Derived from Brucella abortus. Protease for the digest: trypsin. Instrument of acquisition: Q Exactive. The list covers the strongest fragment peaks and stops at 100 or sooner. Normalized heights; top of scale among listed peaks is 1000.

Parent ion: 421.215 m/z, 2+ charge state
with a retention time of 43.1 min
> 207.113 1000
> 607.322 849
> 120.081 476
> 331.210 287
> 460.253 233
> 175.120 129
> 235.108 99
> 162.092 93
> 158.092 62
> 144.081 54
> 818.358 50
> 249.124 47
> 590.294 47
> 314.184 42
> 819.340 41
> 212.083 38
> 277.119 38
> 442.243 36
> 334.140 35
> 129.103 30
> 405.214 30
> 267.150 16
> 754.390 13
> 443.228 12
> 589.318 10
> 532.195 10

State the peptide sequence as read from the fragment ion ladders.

Precursor (2+) at m/z 421.215: neutral mass 840.415 Da.

y-ion series, C-terminus onward, starting at 19.018 (water plus a proton):
y1 175.120: +156.102 = R
y? 331.210: +156.090 = maybe R, or G + V; order not shown
y? 460.253: +129.043 = E
y? 607.322: +147.069 = F
y? 754.390: +147.068 = F
From the last y ion to the intact peptide (MH+): 87.03 = S

From these steps alone: SFFE{156.090}R.

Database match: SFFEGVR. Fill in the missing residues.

156.090 = GV (calculated 156.090)
Calculated mass 840.413 Da; observed 840.415 Da.

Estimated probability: 0.99
Peak identities: {"imm F": 120.081, "y1-NH3": 158.092, "y1": 175.120, "a2": 207.113, "b2": 235.108, "int(FE-CO)": 249.124, "int(FE)": 277.119, "y3-NH3": 314.184, "y3": 331.210, "int(FEG)": 334.140, "y4-H2O": 442.243, "y4-NH3": 443.228, "y4": 460.253, "y5-NH3": 590.294, "y5": 607.322, "y6": 754.390}